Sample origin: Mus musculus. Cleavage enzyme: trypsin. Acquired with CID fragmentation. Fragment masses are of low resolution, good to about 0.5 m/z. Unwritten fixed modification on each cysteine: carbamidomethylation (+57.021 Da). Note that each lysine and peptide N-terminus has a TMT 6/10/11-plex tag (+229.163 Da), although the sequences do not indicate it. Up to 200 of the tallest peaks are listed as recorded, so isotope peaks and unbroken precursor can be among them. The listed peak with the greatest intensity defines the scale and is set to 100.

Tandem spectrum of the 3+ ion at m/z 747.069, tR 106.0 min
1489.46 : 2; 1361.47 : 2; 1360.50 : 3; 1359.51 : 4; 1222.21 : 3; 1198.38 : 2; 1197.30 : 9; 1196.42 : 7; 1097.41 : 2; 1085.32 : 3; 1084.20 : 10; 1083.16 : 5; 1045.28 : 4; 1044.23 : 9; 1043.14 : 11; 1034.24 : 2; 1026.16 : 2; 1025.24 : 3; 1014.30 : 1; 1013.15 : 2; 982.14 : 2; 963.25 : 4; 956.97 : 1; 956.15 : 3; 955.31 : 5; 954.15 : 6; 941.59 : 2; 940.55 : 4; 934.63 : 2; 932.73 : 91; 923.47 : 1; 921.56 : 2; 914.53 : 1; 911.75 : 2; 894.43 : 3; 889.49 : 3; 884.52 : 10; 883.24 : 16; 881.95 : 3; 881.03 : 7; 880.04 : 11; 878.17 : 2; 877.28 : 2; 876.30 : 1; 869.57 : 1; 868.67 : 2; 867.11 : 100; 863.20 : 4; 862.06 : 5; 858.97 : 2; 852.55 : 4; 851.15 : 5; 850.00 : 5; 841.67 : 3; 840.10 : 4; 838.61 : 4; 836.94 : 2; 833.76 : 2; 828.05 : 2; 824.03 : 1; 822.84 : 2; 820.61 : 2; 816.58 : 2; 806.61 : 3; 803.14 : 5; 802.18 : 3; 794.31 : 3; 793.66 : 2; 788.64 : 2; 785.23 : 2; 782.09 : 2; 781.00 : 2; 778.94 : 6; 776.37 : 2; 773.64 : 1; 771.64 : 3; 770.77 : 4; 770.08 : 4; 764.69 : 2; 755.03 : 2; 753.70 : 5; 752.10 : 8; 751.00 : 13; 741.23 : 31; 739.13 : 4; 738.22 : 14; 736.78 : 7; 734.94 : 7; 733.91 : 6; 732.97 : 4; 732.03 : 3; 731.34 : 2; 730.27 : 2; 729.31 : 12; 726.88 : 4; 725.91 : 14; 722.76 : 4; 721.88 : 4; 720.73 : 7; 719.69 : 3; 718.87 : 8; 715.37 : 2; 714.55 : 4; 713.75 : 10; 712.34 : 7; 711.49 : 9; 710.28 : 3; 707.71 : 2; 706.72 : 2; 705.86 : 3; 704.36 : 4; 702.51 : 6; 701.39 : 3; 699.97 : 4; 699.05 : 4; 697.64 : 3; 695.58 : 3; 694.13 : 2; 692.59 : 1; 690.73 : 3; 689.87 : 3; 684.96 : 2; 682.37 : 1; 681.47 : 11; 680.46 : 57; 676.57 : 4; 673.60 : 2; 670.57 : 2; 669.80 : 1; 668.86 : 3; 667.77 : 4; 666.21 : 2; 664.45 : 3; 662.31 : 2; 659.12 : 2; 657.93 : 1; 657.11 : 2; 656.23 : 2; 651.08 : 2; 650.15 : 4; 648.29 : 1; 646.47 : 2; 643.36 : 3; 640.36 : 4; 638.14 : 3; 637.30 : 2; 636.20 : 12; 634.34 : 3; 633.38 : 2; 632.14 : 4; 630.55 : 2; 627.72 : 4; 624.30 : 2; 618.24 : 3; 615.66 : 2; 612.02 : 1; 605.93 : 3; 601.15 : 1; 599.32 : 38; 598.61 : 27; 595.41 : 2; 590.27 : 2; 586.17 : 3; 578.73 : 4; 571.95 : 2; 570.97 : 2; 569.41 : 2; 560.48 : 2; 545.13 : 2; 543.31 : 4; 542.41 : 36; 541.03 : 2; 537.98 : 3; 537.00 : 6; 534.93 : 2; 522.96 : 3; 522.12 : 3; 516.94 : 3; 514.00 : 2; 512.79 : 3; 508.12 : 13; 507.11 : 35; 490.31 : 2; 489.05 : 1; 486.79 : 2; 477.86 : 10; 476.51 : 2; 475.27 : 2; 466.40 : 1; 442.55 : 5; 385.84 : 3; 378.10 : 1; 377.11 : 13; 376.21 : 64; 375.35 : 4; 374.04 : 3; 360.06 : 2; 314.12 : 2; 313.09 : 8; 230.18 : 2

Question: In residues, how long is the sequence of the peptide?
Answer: 15 amino acid residues.

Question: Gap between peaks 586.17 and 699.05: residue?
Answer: Observed 112.88, residue mass 113.08, matched to leucine or isoleucine (L/I).

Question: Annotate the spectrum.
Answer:
y1+ or y4++ 376.21
b7++ 477.86
y2+ 507.11
y2+ isotope 508.12
b8++ 542.41
b3+ 586.17
b9++ 599.32
y3+ 636.20
y3+ isotope 637.30
b10++ 680.46
b4+ 699.05
parent-H2O+++ 741.23
y4+ 751.00
b13++ 867.11
y5+ 880.04
y5+ isotope 881.03
b6+ 883.24
b14++ 932.73
y6+ 1043.14
y6+ isotope 1044.23
b9+ 1196.42
b10+ 1359.51
b10+ isotope 1360.50

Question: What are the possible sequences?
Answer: DLQLALAELYEDEMK - near certain, 99%

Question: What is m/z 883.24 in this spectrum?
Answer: Peak m/z 883.24 -> b6+: the first 6 residues (DLQLAL), charge 1+.

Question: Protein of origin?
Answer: UBX domain-containing protein 2B (Ubxn2b, Q0KL01), residues 26 to 40.